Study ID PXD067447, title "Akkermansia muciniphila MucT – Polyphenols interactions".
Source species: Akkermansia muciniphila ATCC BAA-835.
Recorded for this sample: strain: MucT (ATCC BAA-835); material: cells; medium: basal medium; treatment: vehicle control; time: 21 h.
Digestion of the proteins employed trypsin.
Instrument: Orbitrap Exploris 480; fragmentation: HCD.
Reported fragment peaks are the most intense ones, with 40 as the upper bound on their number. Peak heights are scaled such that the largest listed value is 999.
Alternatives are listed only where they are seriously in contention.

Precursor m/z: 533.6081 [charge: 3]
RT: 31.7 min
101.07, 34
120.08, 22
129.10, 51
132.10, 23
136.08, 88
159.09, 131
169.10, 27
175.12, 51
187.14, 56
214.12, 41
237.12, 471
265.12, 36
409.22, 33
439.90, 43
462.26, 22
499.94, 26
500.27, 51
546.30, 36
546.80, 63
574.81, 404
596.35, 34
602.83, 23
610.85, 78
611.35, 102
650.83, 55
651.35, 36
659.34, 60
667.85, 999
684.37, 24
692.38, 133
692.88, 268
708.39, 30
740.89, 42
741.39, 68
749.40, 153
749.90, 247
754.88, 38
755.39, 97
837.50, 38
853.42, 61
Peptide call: TYWGSGLRFENLR (fairly confident, 90%)
PTMs: none; Theoretical neutral mass: 1597.8001 Da; Share of listed intensity explained: 54%; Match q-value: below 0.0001; Protein match: Hydroxymethylbilane synthase (Amuc_0090, B2ULP1); Residues: 141-153; Protein's organism: Akkermansia muciniphila; Observed mass: 1597.802 Da; Residues whose order the peaks leave open: T1-Y2, S5-L12
Peak annotations:
mz,ion
120.08,immonium F
136.08,immonium Y
159.09,immonium W
175.12,y1+
237.12,a2+
265.12,b2+
409.22,y6-NH3++
546.30,y9++
574.81,y10++
659.34,y11-NH3++
667.85,y11++